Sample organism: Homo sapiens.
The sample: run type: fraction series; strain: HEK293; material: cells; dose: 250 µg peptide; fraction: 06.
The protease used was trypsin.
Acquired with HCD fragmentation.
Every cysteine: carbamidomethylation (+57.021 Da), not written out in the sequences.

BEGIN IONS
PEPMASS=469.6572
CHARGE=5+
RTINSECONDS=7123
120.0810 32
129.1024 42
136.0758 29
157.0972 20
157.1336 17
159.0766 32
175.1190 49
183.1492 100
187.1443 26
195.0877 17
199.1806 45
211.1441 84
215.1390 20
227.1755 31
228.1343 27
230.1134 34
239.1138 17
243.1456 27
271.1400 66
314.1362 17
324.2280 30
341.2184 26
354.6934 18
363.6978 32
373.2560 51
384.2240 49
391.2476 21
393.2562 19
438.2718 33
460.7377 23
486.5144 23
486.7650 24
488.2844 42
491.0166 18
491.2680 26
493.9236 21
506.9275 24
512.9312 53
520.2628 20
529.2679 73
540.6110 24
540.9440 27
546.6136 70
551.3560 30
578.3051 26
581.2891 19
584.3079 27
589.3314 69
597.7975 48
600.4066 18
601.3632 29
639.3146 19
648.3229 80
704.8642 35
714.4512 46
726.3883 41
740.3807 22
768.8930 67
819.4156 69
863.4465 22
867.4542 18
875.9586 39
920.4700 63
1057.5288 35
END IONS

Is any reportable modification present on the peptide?
Reportable modification: yes; carbamylation on the N-terminus.

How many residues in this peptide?
It has 22 residues.

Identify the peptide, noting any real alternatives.
1) [Carbamyl]-AGVLPLLTGAITHHGHHTDVVR [almost certain, 99%]

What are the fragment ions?
m/z 129.10: int GV-CO
m/z 157.10: int GV
m/z 159.08: int TG
m/z 175.12: y1
m/z 183.15: int LP-CO
m/z 187.14: int LT-CO
m/z 195.09: int HG
m/z 199.18: int LL-CO
m/z 211.14: int LP
m/z 215.14: int LT
m/z 227.18: int LL
m/z 230.11: int TGA
m/z 239.11: int TH
m/z 243.15: a3
m/z 271.14: b3
m/z 324.23: int LPL
m/z 354.69: y6-H2O(2+)
m/z 363.70: y6(2+)
m/z 373.26: y3
m/z 384.22: b4
m/z 460.74: y8(2+)
m/z 488.28: y4
m/z 493.92: y13(3+)
m/z 512.93: y14(3+)
m/z 520.26: y9-H2O(2+)
m/z 529.27: y9(2+)
m/z 546.61: y15(3+)
m/z 584.31: y16(3+)
m/z 589.33: y5
m/z 597.80: y10(2+)
m/z 639.31: y11-H2O(2+)
m/z 648.32: y11(2+)
m/z 704.86: y12(2+)
m/z 726.39: y6
m/z 740.38: y13(2+)
m/z 768.89: y14(2+)
m/z 819.42: y15(2+)
m/z 863.45: y7
m/z 875.96: y16(2+)
m/z 920.47: y8
m/z 1057.53: y9

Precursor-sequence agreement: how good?
Computed m/z 469.6585, giving -2.7 ppm error.

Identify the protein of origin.
Armadillo repeat-containing protein 6 (ARMC6, Q6NXE6), residues 219 to 240.